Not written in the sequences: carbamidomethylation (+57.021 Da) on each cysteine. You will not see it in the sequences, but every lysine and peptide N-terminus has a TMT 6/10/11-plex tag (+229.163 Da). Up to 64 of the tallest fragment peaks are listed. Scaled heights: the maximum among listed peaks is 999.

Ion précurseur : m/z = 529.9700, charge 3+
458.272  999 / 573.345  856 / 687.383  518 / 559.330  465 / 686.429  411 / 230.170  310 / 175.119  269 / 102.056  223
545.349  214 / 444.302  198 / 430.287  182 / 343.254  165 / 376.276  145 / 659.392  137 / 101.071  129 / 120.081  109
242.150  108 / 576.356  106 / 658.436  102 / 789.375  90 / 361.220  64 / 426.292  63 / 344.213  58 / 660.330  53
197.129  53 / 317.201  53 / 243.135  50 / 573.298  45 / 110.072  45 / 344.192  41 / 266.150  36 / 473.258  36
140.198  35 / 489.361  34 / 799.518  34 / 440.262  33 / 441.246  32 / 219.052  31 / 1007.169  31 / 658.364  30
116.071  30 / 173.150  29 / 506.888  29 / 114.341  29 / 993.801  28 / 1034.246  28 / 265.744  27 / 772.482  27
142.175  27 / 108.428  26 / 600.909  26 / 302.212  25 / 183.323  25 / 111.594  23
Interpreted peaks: y(1) at 175.119, y(3) at 361.220, y(4) at 458.272, y(5) at 573.298, y(6) at 660.330, y(7) at 789.375, b(1) at 343.254, b(2) at 444.302, b(3) at 573.345, b(4) at 686.429, b(5) at 799.518, y(3)-NH3 at 344.192, y(4)-H2O at 440.262, y(4)-NH3 at 441.246, b(2)-H2O at 426.292, a(3) at 545.349, a(4) at 658.436, int. EL at 243.135, immonium E at 102.056, intact tag at 230.170
Suggested sequence: LTELLESDPSVR, 90%
Formula: C66[13C]4H119N16[15N]O24; Error: +10.3 ppm; Bonds covered: 10 of 11; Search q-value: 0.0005; Measured neutral mass: 1586.888 Da

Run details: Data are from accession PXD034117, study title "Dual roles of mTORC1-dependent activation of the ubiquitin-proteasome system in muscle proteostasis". The sample derives from Mus musculus. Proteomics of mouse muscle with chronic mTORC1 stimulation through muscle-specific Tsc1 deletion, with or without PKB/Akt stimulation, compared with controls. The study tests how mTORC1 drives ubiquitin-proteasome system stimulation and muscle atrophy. Conditions of this sample: material: skeletal muscle. Proteolytic enzyme: trypsin. Acquisition instrument: Q Exactive HF.